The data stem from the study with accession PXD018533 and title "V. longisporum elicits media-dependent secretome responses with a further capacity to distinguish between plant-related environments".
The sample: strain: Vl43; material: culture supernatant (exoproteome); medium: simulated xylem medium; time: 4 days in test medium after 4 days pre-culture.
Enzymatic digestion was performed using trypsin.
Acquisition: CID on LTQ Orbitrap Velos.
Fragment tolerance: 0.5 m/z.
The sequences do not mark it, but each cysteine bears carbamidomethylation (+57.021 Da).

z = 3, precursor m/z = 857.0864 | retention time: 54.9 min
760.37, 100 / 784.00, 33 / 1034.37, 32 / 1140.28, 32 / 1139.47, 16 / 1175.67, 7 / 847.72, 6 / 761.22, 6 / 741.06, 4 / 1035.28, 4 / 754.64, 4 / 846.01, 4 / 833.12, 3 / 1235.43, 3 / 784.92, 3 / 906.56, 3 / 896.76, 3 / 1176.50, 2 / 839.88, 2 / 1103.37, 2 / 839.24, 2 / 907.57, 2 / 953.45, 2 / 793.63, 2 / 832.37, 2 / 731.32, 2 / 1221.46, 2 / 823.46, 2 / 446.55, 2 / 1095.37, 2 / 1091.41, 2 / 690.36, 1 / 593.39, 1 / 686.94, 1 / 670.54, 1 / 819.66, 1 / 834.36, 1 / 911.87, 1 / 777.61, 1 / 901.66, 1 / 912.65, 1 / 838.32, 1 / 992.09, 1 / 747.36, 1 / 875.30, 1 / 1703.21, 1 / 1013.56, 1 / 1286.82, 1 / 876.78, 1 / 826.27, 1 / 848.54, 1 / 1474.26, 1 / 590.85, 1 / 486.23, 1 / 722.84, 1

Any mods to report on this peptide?
No, nothing to report.

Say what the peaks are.
y8 = 906.56, y13^2+ = 741.06, y15^2+ = 847.72, y18^2+ = 1034.37, y20^2+ = 1139.47, y20^3+ = 760.37, y21^3+ = 784.00, b16^2+ = 896.76, b20^2+ = 1103.37, y8 iso1 = 907.57

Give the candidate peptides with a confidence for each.
GYAPNPFEGRPQSYVELADLMSK (near certain, 99%)

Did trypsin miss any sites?
It has none.

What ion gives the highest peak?
That peak, m/z 760.37, is y20^3+: the last 20 residues (PNPFEGRPQSYVELADLMSK), charge 3+.